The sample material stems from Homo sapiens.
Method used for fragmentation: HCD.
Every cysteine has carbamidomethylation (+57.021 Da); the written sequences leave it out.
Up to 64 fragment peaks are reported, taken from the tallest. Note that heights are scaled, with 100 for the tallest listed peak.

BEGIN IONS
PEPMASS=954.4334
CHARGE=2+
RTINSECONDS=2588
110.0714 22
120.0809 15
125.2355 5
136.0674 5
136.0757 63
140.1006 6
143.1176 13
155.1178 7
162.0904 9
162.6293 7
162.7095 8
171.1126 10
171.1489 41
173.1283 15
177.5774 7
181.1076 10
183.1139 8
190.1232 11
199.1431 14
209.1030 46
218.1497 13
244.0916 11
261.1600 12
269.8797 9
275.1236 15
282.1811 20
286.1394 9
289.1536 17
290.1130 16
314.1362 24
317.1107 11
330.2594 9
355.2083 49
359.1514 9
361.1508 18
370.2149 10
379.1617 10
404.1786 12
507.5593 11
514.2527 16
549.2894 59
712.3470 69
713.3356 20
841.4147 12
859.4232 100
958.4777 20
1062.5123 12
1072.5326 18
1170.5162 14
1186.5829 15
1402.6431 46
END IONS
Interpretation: VADGYSENNVFYGHHAK
Reliability: near certain
PTMs: none | Molecular formula: C85H118N24O27 | Calculated mass: 1906.8598 Da | Share of listed intensity explained: 58% | Cleavages seen: 10 of 16 | Protein's organism: Homo sapiens | Measured neutral mass: 1906.852 Da | Stretches of unproven order: V1-A2, G4-Y5, S6-E7, N9-V10, G13-H14, A16-K17
Fragment annotation: [(859.4232, "y7"), (712.3470, "y6"), (136.0757, "imm. Y"), (549.2894, "y5"), (355.2083, "y3"), (1402.6431, "y12"), (209.1030, "internal HA"), (110.0714, "imm. H"), (1072.5326, "y9"), (1186.5829, "y10"), (120.0809, "imm. F"), (275.1236, "internal HH"), (218.1497, "y2"), (143.1176, "a2"), (244.0916, "internal EN"), (171.1126, "b2"), (181.1076, "internal HA-CO"), (286.1394, "b3")]